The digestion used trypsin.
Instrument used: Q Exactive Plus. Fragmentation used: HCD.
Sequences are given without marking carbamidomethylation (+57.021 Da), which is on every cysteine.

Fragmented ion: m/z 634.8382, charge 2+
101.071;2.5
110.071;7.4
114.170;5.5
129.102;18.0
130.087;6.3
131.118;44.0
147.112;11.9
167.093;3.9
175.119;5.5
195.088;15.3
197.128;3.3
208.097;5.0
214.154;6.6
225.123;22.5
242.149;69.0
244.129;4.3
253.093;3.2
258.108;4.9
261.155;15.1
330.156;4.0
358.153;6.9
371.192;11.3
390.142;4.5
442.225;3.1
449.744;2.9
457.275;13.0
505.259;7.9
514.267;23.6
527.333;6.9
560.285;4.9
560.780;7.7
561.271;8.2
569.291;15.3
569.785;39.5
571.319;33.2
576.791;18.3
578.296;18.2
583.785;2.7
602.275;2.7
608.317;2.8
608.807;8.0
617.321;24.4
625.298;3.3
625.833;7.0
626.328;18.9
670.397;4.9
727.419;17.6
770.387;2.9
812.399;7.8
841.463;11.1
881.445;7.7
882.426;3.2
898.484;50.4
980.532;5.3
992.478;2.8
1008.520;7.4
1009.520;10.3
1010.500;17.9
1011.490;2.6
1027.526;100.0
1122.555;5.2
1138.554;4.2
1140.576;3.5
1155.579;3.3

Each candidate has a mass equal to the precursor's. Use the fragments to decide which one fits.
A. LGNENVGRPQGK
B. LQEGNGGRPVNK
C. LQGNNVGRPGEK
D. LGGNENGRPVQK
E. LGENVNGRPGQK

Which one? B, LQEGNGGRPVNK. Matching the b and y ions to the spectrum gives 4 for A, 17 for B, 8 for C, 4 for D and 4 for E.

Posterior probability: 99%
Annotation:
- y1, 147.112
- y2, 261.155
- y4, 457.275
- y6, 670.397
- y7, 727.419
- y8, 841.463
- y9, 898.484
- y9^2+, 449.744
- y10, 1027.526
- y10^2+, 514.267
- y11, 1155.579
- y11^2+, 578.296
- b2, 242.149
- b3, 371.192
- b8, 812.399
- b10, 1008.520
- b11, 1122.555
- y1-18, 129.102
- y1-17, 130.087
- y2-17, 244.129
- y10-18, 1009.520
- y10-17, 1010.500
- y10-18^2+, 505.259
- y11-17, 1138.554
- y11-18^2+, 569.291
- y11-17^2+, 569.785
- b2-17, 225.123
- a2, 214.154
- a10, 980.532
- parent-18^2+, 625.833
- parent-17^2+, 626.328
- PV internal, 197.128
- QE internal, 258.108
- immonium Q, 101.071